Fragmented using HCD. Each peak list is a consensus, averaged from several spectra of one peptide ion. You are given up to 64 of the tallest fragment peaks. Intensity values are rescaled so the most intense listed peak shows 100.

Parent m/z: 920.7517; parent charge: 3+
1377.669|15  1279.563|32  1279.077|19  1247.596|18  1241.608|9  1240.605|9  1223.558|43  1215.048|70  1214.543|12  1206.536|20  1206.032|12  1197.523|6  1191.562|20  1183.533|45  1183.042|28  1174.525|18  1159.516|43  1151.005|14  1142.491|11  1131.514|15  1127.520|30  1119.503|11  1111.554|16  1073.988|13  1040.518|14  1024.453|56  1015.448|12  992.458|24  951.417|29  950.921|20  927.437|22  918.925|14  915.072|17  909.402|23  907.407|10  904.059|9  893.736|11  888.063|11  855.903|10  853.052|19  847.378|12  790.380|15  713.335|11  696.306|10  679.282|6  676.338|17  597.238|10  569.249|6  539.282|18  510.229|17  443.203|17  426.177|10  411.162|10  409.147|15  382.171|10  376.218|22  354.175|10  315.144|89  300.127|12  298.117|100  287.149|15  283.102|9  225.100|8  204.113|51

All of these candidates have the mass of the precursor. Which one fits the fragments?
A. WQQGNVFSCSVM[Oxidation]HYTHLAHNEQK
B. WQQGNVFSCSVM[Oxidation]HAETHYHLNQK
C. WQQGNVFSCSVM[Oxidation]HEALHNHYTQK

WQQGNVFSCSVM[Oxidation]HEALHNHYTQK, choice C.

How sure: almost certain, 98%
Peaks accounted for:
* 287.149 = a2
* 298.117 = b2-NH3
* 300.127 = int QGN
* 315.144 = b2
* 376.218 = y3
* 426.177 = b3-NH3
* 443.203 = b3
* 539.282 = y4
* 597.238 = b5-NH3
* 676.338 = y5
* 696.306 = b6-NH3
* 713.335 = b6
* 790.380 = y6
* 847.378 = y14-NH3²⁺
* 855.903 = y14²⁺
* 907.407 = y15²⁺
* 915.072 = p-NH3³⁺
* 918.925 = y16-CH4SO²⁺
* 927.437 = y7
* 950.921 = y16²⁺
* 951.417 = y16²⁺+i
* 992.458 = y17-CH4SO²⁺
* 1015.448 = y17-H2O²⁺
* 1024.453 = y17²⁺
* 1040.518 = y8
* 1073.988 = y18²⁺
* 1111.554 = y9
* 1127.520 = y20-CH4SO²⁺
* 1151.005 = y20-NH3²⁺
* 1159.516 = y20²⁺
* 1191.562 = y21-CH4SO²⁺
* 1214.543 = y21-H2O²⁺
* 1215.048 = y21-NH3²⁺
* 1223.558 = y21²⁺
* 1240.605 = y10
* 1241.608 = y10+i
* 1279.077 = y22-NH3²⁺
* 1279.563 = y22-NH3²⁺+i
* 1377.669 = y11